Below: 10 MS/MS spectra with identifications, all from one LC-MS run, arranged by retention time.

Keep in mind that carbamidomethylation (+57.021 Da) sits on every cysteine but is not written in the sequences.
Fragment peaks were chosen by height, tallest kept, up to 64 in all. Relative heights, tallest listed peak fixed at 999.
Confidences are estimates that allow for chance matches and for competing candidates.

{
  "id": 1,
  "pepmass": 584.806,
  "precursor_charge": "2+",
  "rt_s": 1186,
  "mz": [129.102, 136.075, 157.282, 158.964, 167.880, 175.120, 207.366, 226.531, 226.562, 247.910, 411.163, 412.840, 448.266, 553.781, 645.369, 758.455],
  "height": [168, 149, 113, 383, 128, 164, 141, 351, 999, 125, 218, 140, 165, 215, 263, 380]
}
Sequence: DSAHLQTQLR
Posterior probability: 0.90
Next best: none in contention
Ions assigned:
758.455,y6
645.369,y5
411.163,b4
448.266,y7^2+
175.120,y1

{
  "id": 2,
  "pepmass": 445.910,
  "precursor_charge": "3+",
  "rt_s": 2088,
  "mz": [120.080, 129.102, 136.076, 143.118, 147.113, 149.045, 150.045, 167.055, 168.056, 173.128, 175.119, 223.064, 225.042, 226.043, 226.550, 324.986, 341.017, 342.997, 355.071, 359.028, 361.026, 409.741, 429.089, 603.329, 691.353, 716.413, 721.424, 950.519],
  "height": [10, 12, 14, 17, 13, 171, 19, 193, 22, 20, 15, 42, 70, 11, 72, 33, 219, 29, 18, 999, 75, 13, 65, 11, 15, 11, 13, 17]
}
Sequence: VASQPHLSPPFR
Posterior probability: 0.90
Next best: none in contention
Ions assigned:
143.118,a2
950.519,y8
175.119,y1
603.329,y5
716.413,y6
120.080,imm F

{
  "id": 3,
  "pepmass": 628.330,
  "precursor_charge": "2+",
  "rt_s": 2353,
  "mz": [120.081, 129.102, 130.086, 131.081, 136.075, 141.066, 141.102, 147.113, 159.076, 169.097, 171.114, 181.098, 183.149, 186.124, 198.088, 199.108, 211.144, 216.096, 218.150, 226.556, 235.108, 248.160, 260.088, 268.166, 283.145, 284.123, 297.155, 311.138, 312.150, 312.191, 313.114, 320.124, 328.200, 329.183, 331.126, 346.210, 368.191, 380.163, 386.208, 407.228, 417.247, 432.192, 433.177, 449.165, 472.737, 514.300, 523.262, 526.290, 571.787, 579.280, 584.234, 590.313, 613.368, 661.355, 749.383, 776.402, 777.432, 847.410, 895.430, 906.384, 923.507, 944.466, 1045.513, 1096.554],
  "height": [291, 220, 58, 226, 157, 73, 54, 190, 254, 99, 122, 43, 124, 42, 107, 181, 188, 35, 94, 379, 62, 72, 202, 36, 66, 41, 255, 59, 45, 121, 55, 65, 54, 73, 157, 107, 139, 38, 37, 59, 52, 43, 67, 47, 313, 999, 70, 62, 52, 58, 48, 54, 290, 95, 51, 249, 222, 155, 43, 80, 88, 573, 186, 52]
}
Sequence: LPTPADAGGDITK
Posterior probability: 0.99
Next best: none in contention
Ions assigned:
944.466,y10
472.737,y10^2+
129.102,y1-H2O
147.113,y1
211.144,b2
1045.513,y11
847.410,y9
183.149,a2
312.191,b3
661.355,y7
248.160,y2
523.262,y11^2+
130.086,y1-NH3
590.313,y6
571.787,y12^2+
284.123,int. PAD
Looks chimeric with: ASGDFYVPAQAK [z=2] - b2 159.076, b3 216.096, y2 218.150, b4 331.126, y3 346.210, y4 417.247, y5 514.300, y6 613.368

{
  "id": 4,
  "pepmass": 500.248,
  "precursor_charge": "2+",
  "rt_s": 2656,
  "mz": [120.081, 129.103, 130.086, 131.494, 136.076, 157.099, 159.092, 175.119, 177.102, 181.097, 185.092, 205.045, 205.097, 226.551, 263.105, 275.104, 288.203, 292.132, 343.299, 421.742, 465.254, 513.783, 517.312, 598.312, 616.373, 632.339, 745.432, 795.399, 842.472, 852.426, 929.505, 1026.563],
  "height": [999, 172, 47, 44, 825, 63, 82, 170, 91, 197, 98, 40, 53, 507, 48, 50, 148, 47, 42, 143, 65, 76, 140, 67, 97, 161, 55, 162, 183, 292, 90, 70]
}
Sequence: FGYDQLTR
Posterior probability: 0.99
Next best: none in contention
Ions assigned:
120.081,imm F
136.076,imm Y
852.426,y7
175.119,y1
795.399,y6
632.339,y5
517.312,y4
177.102,a2
205.097,b2

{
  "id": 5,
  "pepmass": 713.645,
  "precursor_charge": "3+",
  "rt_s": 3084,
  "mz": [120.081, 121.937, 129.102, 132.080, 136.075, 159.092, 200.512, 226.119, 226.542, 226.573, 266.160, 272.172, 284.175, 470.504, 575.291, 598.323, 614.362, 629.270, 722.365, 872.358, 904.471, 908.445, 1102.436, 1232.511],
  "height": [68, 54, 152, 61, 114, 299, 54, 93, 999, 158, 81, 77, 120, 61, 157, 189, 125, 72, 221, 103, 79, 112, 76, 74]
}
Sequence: NDYHVNETEEWFYQHK
Posterior probability: 0.90
Next best: none in contention
Ions assigned:
159.092,imm W
722.365,y5
575.291,y4
129.102,y1-H2O
284.175,y2
136.075,imm Y
908.445,y6
872.358,b7
266.160,y2-H2O
1102.436,b9
629.270,b5
120.081,imm F

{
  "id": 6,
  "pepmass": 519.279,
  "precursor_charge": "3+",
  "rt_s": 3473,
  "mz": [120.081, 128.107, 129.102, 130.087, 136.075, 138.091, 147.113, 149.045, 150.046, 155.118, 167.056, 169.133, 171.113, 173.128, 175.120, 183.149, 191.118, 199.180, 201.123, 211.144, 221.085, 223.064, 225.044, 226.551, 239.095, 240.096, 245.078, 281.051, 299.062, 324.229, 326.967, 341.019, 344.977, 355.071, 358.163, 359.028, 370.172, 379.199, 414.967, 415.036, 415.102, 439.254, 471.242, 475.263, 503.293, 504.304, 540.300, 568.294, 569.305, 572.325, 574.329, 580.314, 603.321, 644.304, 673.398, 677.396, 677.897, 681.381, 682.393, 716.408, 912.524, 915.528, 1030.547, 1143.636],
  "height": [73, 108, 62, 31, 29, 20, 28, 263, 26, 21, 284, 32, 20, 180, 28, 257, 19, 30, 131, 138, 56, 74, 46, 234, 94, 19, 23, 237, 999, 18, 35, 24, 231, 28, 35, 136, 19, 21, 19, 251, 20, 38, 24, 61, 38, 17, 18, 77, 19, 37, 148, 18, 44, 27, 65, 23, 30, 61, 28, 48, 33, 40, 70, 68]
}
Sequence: FAGGPVDPVLQSAAAR
Posterior probability: 0.90
Next best: none in contention
Ions assigned:
120.081,imm F
475.263,y5
716.408,y7
603.321,y6
912.524,y9
175.120,y1
644.304,b7
191.118,a2
Looks chimeric with: VTPIIDELVANNKK [z=3] - y1 147.113, b2 201.123, y4 503.293, y5 574.329, y6 673.398, y8 915.528, y10 1143.636

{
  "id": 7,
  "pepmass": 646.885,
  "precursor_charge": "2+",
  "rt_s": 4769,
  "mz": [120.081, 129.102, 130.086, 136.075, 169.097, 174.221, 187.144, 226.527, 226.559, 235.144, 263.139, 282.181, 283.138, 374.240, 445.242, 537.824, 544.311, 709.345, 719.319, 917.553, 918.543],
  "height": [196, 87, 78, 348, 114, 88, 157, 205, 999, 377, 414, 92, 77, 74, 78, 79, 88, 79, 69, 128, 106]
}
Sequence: VYIPAIYVLNK
Posterior probability: 0.90
Next best: none in contention
Ions assigned:
263.139,b2
235.144,a2
136.075,imm Y
917.553,y8
282.181,int. IPA
544.311,b5
129.102,y1-H2O
445.242,int. YIPA
130.086,y1-NH3
374.240,y3

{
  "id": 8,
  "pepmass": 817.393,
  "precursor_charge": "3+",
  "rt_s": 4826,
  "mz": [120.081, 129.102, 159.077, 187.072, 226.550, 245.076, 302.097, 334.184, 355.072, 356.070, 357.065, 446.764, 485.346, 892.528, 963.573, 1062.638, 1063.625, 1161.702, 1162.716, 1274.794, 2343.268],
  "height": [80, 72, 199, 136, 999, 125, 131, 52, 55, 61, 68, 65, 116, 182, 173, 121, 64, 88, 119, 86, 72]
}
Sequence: DADEEAEGDDEIVVAPFYPLKK
Posterior probability: 0.90
Next best: none in contention
Ions assigned:
159.077,a2
892.528,y7
963.573,y8
187.072,b2
302.097,b3
245.076,int. DE
1062.638,y9
485.346,y4
1161.702,y10
1274.794,y11
120.081,imm F
129.102,y1-H2O
446.764,y7^2+

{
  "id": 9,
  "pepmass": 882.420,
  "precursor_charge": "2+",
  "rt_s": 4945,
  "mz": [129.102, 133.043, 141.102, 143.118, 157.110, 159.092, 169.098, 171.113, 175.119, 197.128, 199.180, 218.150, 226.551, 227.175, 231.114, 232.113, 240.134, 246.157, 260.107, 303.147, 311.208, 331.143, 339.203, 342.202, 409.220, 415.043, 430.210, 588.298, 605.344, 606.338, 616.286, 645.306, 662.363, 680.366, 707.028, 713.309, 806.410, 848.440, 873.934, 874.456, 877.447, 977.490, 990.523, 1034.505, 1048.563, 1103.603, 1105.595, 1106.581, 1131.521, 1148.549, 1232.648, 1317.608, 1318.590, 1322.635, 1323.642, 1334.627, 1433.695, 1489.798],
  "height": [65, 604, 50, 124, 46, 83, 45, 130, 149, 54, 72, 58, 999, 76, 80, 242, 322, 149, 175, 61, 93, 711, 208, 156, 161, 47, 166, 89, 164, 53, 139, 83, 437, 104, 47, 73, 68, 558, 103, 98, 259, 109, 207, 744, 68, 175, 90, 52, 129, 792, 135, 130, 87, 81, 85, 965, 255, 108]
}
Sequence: GLCVWNGEWGPVYAR
Posterior probability: 0.99
Next best: none in contention
Ions assigned:
1334.627,y11
1148.549,y10
1034.505,y9
331.143,b3
133.043,imm C(cam)
848.440,y7
662.363,y6
1433.695,y12
232.113,int. CV-CO
260.107,int. CV
430.210,b4
605.344,y5
409.220,y3
246.157,y2
175.119,y1
616.286,b5
1317.608,y11-NH3
171.113,b2
1131.521,y10-NH3
143.118,a2
977.490,y8
588.298,a5
159.092,imm W
713.309,b6-NH3
303.147,a3
197.128,int. PV
157.110,y1-H2O

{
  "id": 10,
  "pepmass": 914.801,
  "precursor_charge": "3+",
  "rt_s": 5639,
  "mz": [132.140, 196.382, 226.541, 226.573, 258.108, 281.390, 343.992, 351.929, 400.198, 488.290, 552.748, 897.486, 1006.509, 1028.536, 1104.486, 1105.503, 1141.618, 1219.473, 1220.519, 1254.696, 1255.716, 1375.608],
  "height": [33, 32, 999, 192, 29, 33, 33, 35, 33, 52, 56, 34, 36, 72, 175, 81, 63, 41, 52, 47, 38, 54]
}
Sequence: AAMRPLGISMILIGVDPENGPQCFR
Posterior probability: 0.90
Next best: none in contention
Ions assigned:
1104.486,y9
1028.536,b10
1141.618,b11
552.748,y9^2+
1375.608,y12
1254.696,b12
897.486,b9

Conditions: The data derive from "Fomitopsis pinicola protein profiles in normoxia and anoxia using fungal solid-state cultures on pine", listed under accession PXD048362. The analysed material came from Fomitopsis pinicola. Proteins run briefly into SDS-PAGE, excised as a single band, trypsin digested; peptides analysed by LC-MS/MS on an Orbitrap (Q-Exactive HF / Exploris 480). enzyme=trypsin. Spectra were acquired on Orbitrap Exploris 480.